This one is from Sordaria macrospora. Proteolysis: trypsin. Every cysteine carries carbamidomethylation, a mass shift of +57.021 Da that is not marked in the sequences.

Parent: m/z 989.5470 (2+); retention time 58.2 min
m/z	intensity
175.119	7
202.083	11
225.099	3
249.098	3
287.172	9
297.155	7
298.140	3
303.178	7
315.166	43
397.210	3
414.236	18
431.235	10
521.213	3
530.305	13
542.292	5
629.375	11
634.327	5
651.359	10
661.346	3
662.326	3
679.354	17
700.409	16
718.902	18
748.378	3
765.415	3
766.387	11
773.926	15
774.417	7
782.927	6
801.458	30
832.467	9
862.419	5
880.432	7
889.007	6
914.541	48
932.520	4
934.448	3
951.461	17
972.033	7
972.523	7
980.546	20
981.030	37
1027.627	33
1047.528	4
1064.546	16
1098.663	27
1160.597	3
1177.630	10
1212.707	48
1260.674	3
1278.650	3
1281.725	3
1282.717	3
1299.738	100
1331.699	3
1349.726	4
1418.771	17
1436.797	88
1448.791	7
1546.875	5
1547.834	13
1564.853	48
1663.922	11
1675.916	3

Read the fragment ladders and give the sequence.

Precursor m/z 989.5470 at 2+ works out to 1977.079 Da neutral mass.

y fragments, read from the C-terminus, starting with one water and one proton (19.018):
y1 175.119: +156.101 = R
y? 303.178: +128.059 = maybe Q, or A + G; order not shown
y? 431.235: +128.057 = Q
y? 530.305: +99.070 = V
y? 629.375: +99.070 = V
y? 700.409: +71.034 = A
y? 801.458: +101.049 = T
y? 914.541: +113.083 = L/I
y? 1027.627: +113.086 = L/I
y? 1098.663: +71.036 = A
y? 1212.707: +114.044 = N
y? 1299.738: +87.031 = S
y? 1436.797: +137.059 = H
y? 1564.853: +128.056 = Q
y? 1663.922: +99.069 = V
The whole peptide (MH+) lies 314.16 above the last y ion, matching maybe K + W; order not shown

b series from the N-terminal end, starting value H+ (1.007):
b2 202.083: +201.076 = maybe N + S; order not shown
b3 315.166: +113.083 = L/I
b4 414.236: +99.070 = V
b5 542.292: +128.056 = Q
b6 679.354: +137.062 = H
b7 766.387: +87.033 = S
b8 880.432: +114.045 = N
b9 951.461: +71.029 = A
b10 1064.546: +113.085 = L/I
b11 1177.630: +113.084 = L/I
b13 1349.726: +172.096 = maybe A + T; order not shown
b14 1448.791: +99.065 = V
b16 1675.916: +227.125 = maybe A + R, or L/I + N, or Q + V; order not shown
Taking water and the last b ion from MH+ leaves 284.16 = maybe Q + R; order not shown

The steps fix <201.076>LVQHSNALLTAVVQ<128.059>R, where a mass stands for residues that they leave open. Each L may be isoleucine.

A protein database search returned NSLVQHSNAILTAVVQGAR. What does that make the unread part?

NS weighs 201.075, for the gap of 201.076.
GA weighs 128.059, for the gap of 128.059.
Its calculated mass is 1977.076 Da, and the precursor gives 1977.079.

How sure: 99%
Explained peaks: 175.119 y1, 303.178 y3, 431.235 y4, 530.305 y5, 629.375 y6, 700.409 y7, 801.458 y8, 914.541 y9, 1027.627 y10, 1098.663 y11, 1212.707 y12, 1299.738 y13, 1436.797 y14, 718.902 y14++, 1564.853 y15, 782.927 y15++, 1663.922 y16, 832.467 y16++, 889.007 y17++, 932.520 y18++, 202.083 b2, 315.166 b3, 414.236 b4, 542.292 b5, 679.354 b6, 766.387 b7, 880.432 b8, 951.461 b9, 1064.546 b10, 1177.630 b11, 1349.726 b13, 1448.791 b14, 1675.916 b16, 1281.725 y13-H2O, 1282.717 y13-NH3, 1418.771 y14-H2O, 773.926 y15-H2O++, 297.155 b3-H2O, 298.140 b3-NH3, 397.210 b4-NH3, 661.346 b6-H2O, 662.326 b6-NH3, 748.378 b7-H2O, 862.419 b8-H2O, 934.448 b9-NH3, 1047.528 b10-NH3, 1160.597 b11-NH3, 1260.674 b12-H2O, 1331.699 b13-H2O, 287.172 a3, 651.359 a6, 980.546 prec-H2O++, 981.030 prec-NH3++, 225.099 HS internal